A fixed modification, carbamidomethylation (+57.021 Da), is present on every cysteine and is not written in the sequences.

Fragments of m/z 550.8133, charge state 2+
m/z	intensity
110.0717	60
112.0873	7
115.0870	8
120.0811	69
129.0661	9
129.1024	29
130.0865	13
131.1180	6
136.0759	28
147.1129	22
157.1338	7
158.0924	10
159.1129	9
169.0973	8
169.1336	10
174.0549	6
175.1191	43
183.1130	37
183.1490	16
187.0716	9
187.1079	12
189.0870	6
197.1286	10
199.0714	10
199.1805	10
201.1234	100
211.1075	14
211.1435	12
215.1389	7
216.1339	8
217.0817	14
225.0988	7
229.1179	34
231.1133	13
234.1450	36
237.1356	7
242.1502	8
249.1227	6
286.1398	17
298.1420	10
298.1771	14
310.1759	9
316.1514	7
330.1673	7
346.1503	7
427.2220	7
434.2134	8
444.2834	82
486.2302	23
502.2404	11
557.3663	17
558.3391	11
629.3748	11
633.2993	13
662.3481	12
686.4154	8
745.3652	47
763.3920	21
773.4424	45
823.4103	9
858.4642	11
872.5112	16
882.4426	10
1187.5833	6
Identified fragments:
y_1 +K 147.11
y_2 +S 234.15
y_4 +PI 444.28
y_5 +L 557.37
y_6 +E 686.42
y_7 +S 773.44
y_8 +V 872.51
b_2 +EV 229.12
y_1-H2O 129.10
y_1-NH3 130.09
y_2-H2O 216.13
b_2-H2O 211.11
b_3-H2O 310.18
a_2 201.12
int. VSE-H2O 298.14
int. PIS 298.18
int. VSE 316.15
int. SEL 330.17
int. SELP 427.22
Proposed peptides:
1) EVVSELPISK - firm, 99%
Modified residues: none; Chemical formula: C49H85N11O17; Calculated monoisotopic mass: 1099.6125 Da; Precursor error: -0.4 ppm; Share of listed intensity explained: 41%; Taxon: Spodoptera frugiperda; Observed mass: 1099.612 Da; Order taken from the database: E1-V2, P7-I8

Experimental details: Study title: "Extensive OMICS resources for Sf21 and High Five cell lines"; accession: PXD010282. Organisms in this study: Spodoptera frugiperda and Trichoplusia ni. Conditions of this sample: strain: Sf21; material: cells; extract: tryptic peptides, high pH reversed-phase prefractionated; method: MaxQuant Andromeda peak list, HCD FTMS. The protease used was trypsin. Fragment peaks have been charge-reduced to 1+ wherever their charge could be determined.